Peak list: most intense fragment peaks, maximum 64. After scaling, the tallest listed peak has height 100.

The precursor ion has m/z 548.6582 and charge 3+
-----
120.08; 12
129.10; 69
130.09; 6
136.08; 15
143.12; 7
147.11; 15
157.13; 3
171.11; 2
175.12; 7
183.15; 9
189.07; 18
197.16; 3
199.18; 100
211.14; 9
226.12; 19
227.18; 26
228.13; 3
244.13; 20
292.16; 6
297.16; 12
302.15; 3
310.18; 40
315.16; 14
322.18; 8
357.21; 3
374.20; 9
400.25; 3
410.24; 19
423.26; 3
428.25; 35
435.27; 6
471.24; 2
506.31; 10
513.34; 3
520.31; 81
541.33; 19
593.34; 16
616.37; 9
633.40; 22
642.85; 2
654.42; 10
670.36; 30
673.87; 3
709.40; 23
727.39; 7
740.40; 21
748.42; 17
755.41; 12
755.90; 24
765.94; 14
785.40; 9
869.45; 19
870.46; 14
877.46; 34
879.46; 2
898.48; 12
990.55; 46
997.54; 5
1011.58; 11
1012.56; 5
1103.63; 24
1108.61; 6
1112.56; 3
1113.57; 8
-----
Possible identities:
- LLADKLLEDIPIYK	confident
Mods: none
Theoretical neutral mass: 1642.9546 Da
Error: -1.1 ppm
Share of listed intensity explained: 66%
Organism: Nasonia vitripennis
Measured neutral mass: 1642.953 Da
Fragment ions: 199.18 -> a(2), 520.31 -> y(4), 129.10 -> y(1)-H2O, 990.55 -> y(8), 310.18 -> y(2), 428.25 -> int(LADK), 877.46 -> y(7), 227.18 -> b(2), 1103.63 -> y(9), 709.40 -> y(12)^2, 633.40 -> y(5), 244.13 -> int(DK), 541.33 -> b(5), 748.42 -> y(6), 147.11 -> y(1), 136.08 -> immonium Y, 765.94 -> y(13)^2, 315.16 -> int(ADK), 654.42 -> b(6), 211.14 -> int(IP), 183.15 -> int(IP-CO), 616.37 -> y(10)^2, 374.20 -> int(PIY), 292.16 -> y(2)-H2O, 130.09 -> y(1)-NH3, 423.26 -> y(3), 357.21 -> int(DKL), 513.34 -> a(5), 471.24 -> int(LLED)
Looks chimeric with: MGIGGLDKEFSAIFR (3+), giving 175.12 -> y(1), 189.07 -> b(2), 302.15 -> b(3), 322.18 -> y(2), 435.27 -> y(3), 506.31 -> y(4), 593.34 -> y(5), 740.40 -> y(6), 869.45 -> y(7)

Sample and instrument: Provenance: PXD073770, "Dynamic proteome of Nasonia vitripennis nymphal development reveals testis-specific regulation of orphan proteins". Sample species: Nasonia vitripennis. Enzymatic digestion was performed using trypsin. Note that the instrument was Q Exactive HF.